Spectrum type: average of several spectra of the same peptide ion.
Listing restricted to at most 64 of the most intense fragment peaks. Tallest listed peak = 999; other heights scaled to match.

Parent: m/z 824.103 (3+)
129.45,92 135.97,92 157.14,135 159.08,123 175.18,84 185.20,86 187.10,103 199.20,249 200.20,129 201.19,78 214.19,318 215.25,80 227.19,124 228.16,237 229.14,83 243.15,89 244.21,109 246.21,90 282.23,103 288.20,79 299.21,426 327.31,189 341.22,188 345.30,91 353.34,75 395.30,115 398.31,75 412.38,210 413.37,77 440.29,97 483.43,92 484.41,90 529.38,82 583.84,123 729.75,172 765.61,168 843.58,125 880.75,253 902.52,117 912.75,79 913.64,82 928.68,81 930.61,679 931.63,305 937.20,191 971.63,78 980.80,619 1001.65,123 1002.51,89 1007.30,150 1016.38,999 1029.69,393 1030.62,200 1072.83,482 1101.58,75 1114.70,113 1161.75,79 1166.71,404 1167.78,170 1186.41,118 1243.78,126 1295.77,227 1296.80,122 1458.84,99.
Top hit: VGGLLASLDDAYEHVSNSLALVAR (almost certain)
Modified residues: none; Molecular formula: C108H176N30O36; Monoisotopic mass: 2469.2864 Da; Explained intensity: 66%; Residues whose order the peaks leave open: N17-L19, A20-L21
Ions assigned:
y19^2 1016.38
y9 930.61
y18^2 980.80
y20^2 1072.83
y11 1166.71
y10 1029.69
b3 214.19
y9 13C 931.63
y16^2 880.75
y2-18 228.16
y12 1295.77
a5 412.38
y10 13C 1030.62
y17^2 937.20
b4 327.31
y11 13C 1167.78
y14^2 765.61
b20^2 or y19-18^2 1007.30
b2 157.14
y8 843.58
y11^2 583.84
y12 13C 1296.80
y23^2 1186.41
y13 1458.84
b5 440.29
a6 483.43
y3 345.30
y2 246.21
y1 175.18
y9-17 or a10 913.64
y5 529.38

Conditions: Species of origin: Zea mays. These are HCD spectra. MS2 resolution: low (0.5 m/z tolerance).